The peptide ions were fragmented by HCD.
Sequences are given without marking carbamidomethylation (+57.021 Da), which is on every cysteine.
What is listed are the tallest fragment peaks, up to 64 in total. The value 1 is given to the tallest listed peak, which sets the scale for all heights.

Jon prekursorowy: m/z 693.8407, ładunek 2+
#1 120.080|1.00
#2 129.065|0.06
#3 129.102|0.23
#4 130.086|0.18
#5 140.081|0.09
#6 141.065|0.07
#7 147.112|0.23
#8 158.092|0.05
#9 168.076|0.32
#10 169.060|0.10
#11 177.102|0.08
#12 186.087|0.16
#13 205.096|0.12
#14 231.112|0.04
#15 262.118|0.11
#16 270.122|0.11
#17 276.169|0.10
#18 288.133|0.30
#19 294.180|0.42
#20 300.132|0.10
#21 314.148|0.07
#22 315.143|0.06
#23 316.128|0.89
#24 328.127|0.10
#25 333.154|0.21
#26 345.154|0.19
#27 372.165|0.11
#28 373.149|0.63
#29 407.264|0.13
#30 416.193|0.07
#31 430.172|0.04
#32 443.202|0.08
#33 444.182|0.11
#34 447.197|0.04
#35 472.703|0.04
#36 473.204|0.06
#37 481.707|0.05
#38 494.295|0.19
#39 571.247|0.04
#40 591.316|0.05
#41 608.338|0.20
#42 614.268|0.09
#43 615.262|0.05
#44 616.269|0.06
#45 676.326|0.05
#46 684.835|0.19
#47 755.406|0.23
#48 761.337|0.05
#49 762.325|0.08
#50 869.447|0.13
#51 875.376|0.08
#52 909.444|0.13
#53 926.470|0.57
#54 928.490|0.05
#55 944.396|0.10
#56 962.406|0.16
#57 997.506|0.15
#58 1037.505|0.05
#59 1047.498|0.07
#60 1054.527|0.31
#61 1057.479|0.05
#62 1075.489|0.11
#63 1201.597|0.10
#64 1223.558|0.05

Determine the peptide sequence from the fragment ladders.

The precursor has m/z 693.8407 and charge 2+, which gives a neutral mass of 1385.667 Da.

y series from the C-terminal end, starting value H2O + H+ (19.018):
y1 147.112: +128.094 = K
y2 294.180: +147.068 = F
y3 407.264: +113.084 = L/I
y4 494.295: +87.031 = S
y5 608.338: +114.043 = N
y6 755.406: +147.068 = F
y7 869.447: +114.041 = N
y8 926.470: +57.023 = G
y9 997.506: +71.036 = A
y10 1054.527: +57.021 = G
y11 1201.597: +147.070 = F
From: last y ion; to: whole peptide (MH+); difference: 185.08 = perhaps A + N, or G + Q (order unknown)

The b ions, taken from the N-terminus, build up from a proton (1.007):
b2 186.087: +185.080 = perhaps A + N, or G + Q (order unknown)
b3 333.154: +147.067 = F

That gives <gap 185.080>FGAGNFNSLFK; these steps do not settle the rest. I and L are not distinguished.

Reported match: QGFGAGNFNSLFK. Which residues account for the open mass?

QG accounts for the 185.080 gap (calc. 185.080).
Calculated mass 1385.673 Da; observed 1385.667 Da.

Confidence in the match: almost certain
Ion assignments:
* 120.080 = imm. F
* 129.065 = int GA
* 129.102 = y1-H2O
* 130.086 = y1-NH3
* 147.112 = y1
* 158.092 = a2
* 168.076 = b2-H2O
* 169.060 = b2-NH3
* 177.102 = int GF-CO
* 186.087 = b2
* 205.096 = int GF
* 262.118 = int NF
* 276.169 = y2-H2O
* 294.180 = y2
* 315.143 = b3-H2O
* 316.128 = b3-NH3
* 333.154 = b3
* 372.165 = b4-H2O
* 373.149 = b4-NH3
* 407.264 = y3
* 443.202 = b5-H2O
* 444.182 = b5-NH3
* 494.295 = y4
* 591.316 = y5-NH3
* 608.338 = y5
* 614.268 = b7-H2O
* 684.835 = precursor-H2O^2
* 755.406 = y6
* 761.337 = b8-H2O
* 869.447 = y7
* 875.376 = b9-H2O
* 909.444 = y8-NH3
* 926.470 = y8
* 962.406 = b10-H2O
* 997.506 = y9
* 1037.505 = y10-NH3
* 1054.527 = y10
* 1075.489 = b11-H2O
* 1201.597 = y11